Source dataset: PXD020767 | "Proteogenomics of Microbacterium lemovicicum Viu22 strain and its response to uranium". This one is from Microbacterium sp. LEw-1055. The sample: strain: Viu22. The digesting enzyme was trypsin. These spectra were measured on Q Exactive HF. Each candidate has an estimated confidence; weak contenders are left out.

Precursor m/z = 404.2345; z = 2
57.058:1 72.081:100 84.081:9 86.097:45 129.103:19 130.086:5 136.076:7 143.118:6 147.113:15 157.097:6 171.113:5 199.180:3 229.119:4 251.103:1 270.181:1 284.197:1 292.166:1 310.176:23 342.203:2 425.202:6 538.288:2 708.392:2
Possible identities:
1. VGLIDYK, 0.99
PTMs: none; Theoretical neutral mass: 806.4538 Da; Error: +0.8 ppm; Intensity explained: 98%; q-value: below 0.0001; Order not fixed by the main ion series: none
Ion assignments: 72.08 [imm(V)] | 84.08 [imm(K-NH3)] | 86.10 [imm(L/I)] | 129.10 [a2] | 130.09 [y1-NH3] | 136.08 [imm(Y)] | 143.12 [internal GL-CO] | 147.11 [y1] | 157.10 [b2] | 171.11 [internal GL] | 229.12 [internal ID] | 270.18 [b3] | 284.20 [internal GLI] | 292.17 [y2-H2O] | 310.18 [y2] | 342.20 [internal LID] | 425.20 [y3] | 538.29 [y4] | 708.39 [y6]